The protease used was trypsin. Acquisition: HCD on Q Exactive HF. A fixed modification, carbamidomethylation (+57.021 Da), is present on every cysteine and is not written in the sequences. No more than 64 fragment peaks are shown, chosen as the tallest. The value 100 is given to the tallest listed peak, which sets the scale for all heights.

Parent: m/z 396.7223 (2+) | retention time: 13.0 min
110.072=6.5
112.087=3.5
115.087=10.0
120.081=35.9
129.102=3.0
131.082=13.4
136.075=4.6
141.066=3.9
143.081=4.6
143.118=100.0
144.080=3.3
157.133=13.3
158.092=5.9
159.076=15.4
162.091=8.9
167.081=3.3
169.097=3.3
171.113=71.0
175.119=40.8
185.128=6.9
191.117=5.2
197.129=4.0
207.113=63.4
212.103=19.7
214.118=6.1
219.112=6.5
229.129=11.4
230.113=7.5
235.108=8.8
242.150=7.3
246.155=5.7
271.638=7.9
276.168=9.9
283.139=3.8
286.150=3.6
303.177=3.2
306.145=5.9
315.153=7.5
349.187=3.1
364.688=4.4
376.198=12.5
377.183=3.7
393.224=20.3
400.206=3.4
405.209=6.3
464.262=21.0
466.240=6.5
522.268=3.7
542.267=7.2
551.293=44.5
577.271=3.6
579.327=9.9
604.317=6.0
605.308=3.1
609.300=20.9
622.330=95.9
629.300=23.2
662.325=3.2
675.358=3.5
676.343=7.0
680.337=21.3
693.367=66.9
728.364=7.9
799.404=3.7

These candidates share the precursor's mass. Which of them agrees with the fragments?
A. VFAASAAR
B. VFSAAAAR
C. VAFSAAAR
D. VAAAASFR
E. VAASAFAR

Selected: E, VAASAFAR. Count of matched b and y ions: 3 for A, 4 for B, 6 for C, 6 for D and 9 for E.

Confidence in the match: 99%
Explained peaks:
  112.087 imm. R-17
  115.087 int AA-28
  120.081 imm. F
  131.082 int AS-28
  141.066 int AS-18
  143.081 int AA
  143.118 a2
  158.092 y1-17
  159.076 int AS
  171.113 b2
  175.119 y1
  191.117 int AF-28
  212.103 int AAS-18
  219.112 int AF
  229.129 y2-17
  230.113 int AAS
  242.150 b3
  246.155 y2
  306.145 int SAF
  376.198 y3-17
  377.183 int ASAF
  393.224 y3
  464.262 y4
  551.293 y5
  604.317 y6-18
  605.308 y6-17
  622.330 y6
  675.358 y7-18
  676.343 y7-17
  693.367 y7